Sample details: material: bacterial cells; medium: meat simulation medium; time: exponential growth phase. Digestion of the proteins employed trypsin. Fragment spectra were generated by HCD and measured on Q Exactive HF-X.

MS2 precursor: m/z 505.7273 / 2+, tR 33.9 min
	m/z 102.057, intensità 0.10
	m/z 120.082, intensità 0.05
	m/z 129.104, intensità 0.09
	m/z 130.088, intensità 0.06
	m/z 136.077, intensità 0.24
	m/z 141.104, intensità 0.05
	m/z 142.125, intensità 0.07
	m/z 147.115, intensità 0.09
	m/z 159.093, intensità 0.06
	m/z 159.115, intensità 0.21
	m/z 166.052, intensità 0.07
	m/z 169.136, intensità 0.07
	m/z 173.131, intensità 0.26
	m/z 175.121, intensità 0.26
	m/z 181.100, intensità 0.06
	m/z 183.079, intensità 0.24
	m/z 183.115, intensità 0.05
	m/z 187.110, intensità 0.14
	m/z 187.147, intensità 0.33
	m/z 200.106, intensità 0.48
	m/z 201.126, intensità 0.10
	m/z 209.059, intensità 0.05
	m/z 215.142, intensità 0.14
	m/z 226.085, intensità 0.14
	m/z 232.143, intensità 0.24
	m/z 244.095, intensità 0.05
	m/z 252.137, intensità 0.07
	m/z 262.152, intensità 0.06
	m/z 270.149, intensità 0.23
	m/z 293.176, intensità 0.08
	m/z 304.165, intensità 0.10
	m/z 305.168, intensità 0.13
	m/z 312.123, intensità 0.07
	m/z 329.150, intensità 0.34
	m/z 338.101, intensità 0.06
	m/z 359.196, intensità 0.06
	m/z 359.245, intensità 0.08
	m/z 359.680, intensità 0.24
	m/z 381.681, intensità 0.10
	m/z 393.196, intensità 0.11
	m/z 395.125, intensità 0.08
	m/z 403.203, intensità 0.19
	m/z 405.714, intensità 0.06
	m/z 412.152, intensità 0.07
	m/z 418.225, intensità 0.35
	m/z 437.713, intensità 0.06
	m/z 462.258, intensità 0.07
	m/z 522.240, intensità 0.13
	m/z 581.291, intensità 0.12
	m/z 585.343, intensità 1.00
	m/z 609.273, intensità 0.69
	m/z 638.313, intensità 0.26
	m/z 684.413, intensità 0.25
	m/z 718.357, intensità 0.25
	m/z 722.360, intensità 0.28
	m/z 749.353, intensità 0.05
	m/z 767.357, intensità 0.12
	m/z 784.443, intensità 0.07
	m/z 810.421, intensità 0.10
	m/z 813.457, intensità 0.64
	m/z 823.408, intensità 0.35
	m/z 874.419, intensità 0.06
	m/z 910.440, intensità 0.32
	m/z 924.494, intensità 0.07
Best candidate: ENEGYWGR 99%
Elemental formula: C44H59N13O15
Theoretical neutral mass: 1009.4254 Da
Matched intensity: 19%
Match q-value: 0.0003
Precursor neutral mass: 1009.440 Da
Matched peaks: 102.057 is a1, 136.077 is Imm-Y, 159.093 is Imm-W, 175.121 is y1, 226.085 is b2-H2O, 232.143 is y2, 244.095 is b2, 412.152 is b4-H2O, 418.225 is y3, 581.291 is y4, 638.313 is y5, 749.353 is y6-H2O, 767.357 is y6